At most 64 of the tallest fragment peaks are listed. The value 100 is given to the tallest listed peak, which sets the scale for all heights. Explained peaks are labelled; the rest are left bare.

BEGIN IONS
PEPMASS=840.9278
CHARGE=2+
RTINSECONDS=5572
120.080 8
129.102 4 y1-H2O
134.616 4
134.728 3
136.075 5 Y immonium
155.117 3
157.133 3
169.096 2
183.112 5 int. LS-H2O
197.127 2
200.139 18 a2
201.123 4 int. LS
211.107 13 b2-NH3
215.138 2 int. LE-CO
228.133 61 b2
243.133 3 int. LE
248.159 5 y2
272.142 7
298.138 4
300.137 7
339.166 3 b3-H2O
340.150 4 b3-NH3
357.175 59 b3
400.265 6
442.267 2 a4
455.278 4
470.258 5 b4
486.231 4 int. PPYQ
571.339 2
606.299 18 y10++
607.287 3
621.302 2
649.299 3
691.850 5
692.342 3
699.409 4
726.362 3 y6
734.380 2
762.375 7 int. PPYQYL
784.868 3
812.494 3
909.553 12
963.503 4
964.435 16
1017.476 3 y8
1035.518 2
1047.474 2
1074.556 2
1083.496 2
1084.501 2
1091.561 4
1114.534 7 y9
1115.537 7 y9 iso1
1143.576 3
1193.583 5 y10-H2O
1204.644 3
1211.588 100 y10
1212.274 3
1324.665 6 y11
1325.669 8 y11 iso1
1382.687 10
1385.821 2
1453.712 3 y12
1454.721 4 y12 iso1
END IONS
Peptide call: NLEIPPYQYLSDTK
Match confidence: confident
Elemental formula: C77H117N17O25; Monoisotopic mass: 1679.8407 Da; Protein: Ubiquinol-cytochrome c reductase iron-sulfur subunit (petA, A0A9E4K917); Location: 52-65; Order not shown by the fragments: N1-L2, Y7-Q8, Y9-D12, T13-K14

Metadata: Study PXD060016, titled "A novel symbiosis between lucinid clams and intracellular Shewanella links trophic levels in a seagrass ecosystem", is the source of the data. Experimental condition: organism: Loripes orbiculatus with symbionts (Candidatus Thiodiazotropha taylori, Shewanella sp.); material: gill tissue; setting: intertidal seagrass sediment. Proteolytic enzyme: trypsin. Data were collected with HCD fragmentation on Q Exactive HF.